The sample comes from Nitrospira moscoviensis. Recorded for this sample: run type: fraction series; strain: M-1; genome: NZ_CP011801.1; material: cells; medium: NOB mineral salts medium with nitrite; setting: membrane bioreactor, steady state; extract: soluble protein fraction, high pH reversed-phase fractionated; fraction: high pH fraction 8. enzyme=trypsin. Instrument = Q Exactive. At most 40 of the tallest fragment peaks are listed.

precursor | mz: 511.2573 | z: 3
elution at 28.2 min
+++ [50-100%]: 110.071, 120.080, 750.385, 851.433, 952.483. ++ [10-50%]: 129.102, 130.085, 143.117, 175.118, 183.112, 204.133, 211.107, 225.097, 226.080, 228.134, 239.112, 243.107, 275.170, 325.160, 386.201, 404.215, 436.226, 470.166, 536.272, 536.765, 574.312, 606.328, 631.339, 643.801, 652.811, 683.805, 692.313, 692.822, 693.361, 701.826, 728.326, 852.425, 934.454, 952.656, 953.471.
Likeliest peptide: LNGGTHTTGSGLNFR - near certain, 99%
Molecular formula: C64H102N22O22; Precursor error: -2.5 ppm; Matched intensity: 57%; Cleavages seen: 8 of 14; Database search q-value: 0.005; Measured neutral mass: 1530.750 Da; Peptide ends: one end was not made by the enzyme; Order taken from the database: L1-N2, G3-H6, G11-L12, N13-F14
Fragment matches: 110.071 = Imm-H, 120.080 = Imm-F, 952.483 = y9, 851.433 = y8, 750.385 = y7, 175.118 = y1, 536.272 = y10-H2O++, 606.328 = y5, 436.226 = y3, 211.107 = b2-NH3, 536.765 = y10-NH3++, 239.112 = int. TH, 693.361 = y6, 643.801 = y13-H2O++, 652.811 = y13++, 228.134 = b2, 934.454 = y9-H2O